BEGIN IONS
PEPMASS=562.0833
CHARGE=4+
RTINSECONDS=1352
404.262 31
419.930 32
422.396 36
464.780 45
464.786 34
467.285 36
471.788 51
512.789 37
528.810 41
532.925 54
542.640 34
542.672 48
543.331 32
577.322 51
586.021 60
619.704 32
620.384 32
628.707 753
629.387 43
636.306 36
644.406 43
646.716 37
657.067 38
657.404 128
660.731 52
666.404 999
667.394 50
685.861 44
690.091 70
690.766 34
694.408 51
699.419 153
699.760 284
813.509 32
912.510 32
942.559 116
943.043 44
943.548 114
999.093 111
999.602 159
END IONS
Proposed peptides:
#1 AAKKTKKSLESINSRLQLVM, probability 0.90
Mods: none
Theoretical neutral mass: 2244.2988 Da
Precursor mass error: +2.4 ppm
Intensity explained: 59%
Bond coverage: 6 of 19
Protein match: Large ribosomal subunit protein eL30 (Rpl30, P62889)
Location: 3-22
Precursor neutral mass: 2244.304 Da
Peak assignments: b13(3+) = 467.285; b10(2+) = 543.331; b16(3+) = 586.021; b17(3+) = 628.707; b18(3+) = 666.404; b19(3+) = 699.419; b17(2+) = 942.559; b18(2+) = 999.093; b18(2+)+i = 999.602

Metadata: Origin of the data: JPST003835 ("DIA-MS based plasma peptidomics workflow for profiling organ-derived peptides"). The sample material stems from Mus musculus. Sample details: material: liver; extract: endogenous peptide extract. Digestion: none; peptides measured without protease treatment. MS/MS acquired on timsTOF HT.